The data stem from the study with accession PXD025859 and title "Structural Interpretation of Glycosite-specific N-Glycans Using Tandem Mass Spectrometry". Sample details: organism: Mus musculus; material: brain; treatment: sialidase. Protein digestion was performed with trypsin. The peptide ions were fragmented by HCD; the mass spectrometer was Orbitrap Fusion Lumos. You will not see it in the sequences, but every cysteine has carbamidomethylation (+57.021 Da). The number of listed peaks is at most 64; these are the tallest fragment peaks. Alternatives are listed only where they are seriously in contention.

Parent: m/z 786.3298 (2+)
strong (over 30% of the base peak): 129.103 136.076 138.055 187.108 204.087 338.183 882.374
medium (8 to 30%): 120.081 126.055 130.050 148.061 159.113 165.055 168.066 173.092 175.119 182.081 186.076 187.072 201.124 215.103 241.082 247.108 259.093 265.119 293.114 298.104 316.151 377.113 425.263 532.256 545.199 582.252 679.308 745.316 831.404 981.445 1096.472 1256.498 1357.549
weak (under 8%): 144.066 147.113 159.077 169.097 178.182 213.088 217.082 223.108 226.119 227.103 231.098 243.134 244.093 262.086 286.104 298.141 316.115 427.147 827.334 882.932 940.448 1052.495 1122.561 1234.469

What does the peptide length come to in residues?
Its length is 12 residues.

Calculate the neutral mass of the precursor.
In daltons, 1570.645, from (m/z − 1.00728) × 2.

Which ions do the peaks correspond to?
mz,ion
136.076,immonium Y
175.119,y(1)
187.108,a(2)
201.124,internal VT
215.103,b(2)
262.086,internal TC
265.119,internal YE-CO
293.114,internal YE
298.141,b(3)-H2O
316.151,b(3)
338.183,y(2)
377.113,internal TCD
545.199,internal HYEN(+0.98)
582.252,y(4)
745.316,y(5)
827.334,b(7)
882.374,y(6)
981.445,y(7)
1096.472,y(8)
1234.469,b(10)
1256.498,y(9)
1357.549,y(10)

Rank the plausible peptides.
1) DVTCDVHYEN(+0.98)YR, very strong

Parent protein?
Septin-5 (SEPTIN5, Q99719, Homo sapiens), residues 297 to 308 (other genes whose proteins hold it: 4).

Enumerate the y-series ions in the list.
y1, y2, y4, y5, y6, y7, y8, y9 and y10.

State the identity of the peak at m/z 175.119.
The signal at m/z 175.119 corresponds to y(1), namely the last residue (R), charge 1+.